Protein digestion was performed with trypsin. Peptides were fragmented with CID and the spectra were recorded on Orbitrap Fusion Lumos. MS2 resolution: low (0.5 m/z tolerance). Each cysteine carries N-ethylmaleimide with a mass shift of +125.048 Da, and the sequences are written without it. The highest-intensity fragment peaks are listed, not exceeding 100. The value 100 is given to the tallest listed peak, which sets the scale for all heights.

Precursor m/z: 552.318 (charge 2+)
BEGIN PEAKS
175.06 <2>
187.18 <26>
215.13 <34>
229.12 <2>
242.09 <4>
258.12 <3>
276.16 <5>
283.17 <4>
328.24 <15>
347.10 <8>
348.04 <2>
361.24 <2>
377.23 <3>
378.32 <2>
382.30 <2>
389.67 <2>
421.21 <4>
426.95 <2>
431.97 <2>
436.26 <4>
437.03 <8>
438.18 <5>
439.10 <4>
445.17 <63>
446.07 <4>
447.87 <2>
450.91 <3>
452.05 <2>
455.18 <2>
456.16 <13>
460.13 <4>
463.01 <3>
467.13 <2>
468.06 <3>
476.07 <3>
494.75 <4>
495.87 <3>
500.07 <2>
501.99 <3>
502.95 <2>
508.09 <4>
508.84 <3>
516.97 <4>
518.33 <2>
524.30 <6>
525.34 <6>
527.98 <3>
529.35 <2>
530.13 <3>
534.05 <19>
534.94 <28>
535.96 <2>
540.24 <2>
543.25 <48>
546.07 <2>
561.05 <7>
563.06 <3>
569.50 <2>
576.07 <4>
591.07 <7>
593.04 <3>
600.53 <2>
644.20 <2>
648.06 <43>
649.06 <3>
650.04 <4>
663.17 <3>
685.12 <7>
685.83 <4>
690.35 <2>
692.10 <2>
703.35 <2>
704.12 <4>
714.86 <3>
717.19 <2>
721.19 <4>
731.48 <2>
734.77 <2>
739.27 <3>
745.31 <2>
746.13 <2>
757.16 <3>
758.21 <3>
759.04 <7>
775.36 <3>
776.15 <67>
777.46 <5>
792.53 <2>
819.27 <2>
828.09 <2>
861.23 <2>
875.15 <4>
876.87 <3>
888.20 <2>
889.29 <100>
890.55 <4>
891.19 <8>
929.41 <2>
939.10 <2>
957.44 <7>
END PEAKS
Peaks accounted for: 276.16 [y2]; 347.10 [y3]; 460.13 [y4]; 648.06 [y6]; 776.15 [y7]; 889.29 [y8]; 445.17 [y8^2]; 215.13 [b2]; 328.24 [b3]; 456.16 [b4]; 957.44 [b9]; 739.27 [b7-18]; 187.18 [a2]; 649.06 [y6 M+1]
Ranked matches:
- TLIQSTLAEK [99%]
Chemical formula: C48H86N12O17 | Cleavages seen: 7 of 9 | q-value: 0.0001